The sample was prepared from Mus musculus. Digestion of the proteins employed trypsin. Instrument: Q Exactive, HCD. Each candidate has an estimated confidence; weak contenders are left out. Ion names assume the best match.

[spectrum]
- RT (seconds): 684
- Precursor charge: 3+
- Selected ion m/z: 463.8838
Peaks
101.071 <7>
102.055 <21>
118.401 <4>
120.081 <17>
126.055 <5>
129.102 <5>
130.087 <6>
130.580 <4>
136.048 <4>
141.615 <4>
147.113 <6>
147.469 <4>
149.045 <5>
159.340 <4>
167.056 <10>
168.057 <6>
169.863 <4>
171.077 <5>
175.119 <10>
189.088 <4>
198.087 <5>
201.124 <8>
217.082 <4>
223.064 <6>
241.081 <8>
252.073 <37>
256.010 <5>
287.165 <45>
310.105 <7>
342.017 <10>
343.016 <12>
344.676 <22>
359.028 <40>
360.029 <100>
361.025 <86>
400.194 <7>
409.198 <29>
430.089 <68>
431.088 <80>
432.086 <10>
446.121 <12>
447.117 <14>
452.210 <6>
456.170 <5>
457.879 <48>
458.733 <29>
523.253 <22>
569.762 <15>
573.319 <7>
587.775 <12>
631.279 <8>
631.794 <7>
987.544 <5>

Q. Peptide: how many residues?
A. Residues: 13.

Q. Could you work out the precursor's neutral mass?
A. 1388.630 Da. Working: subtract the proton mass 1.00728 from the m/z, then multiply by 3.

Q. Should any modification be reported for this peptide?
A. No, none to report.

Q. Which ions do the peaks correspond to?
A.
y1 +R 175.12
y6 573.32
y6++ 287.17
y7++ +D 344.68
y8++ +E 409.20
y9++ +V 458.73
y10++ +E 523.25
y11++ +E 587.78
y8-H2O++ 400.19
b2-H2O 198.09
b4-H2O 456.17
a1 101.07
prec-H2O+++ 457.88
immonium E 102.06

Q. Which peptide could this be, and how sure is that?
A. QSEEVEDGGGARR, probability 0.99

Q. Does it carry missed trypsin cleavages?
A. Yes, 1: after R12.

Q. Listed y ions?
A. y1, y6, y7, y8, y9, y10 and y11.

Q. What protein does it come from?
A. Long-chain-fatty-acid--CoA ligase 6 (Acsl6, Q91WC3), residues 60 to 72.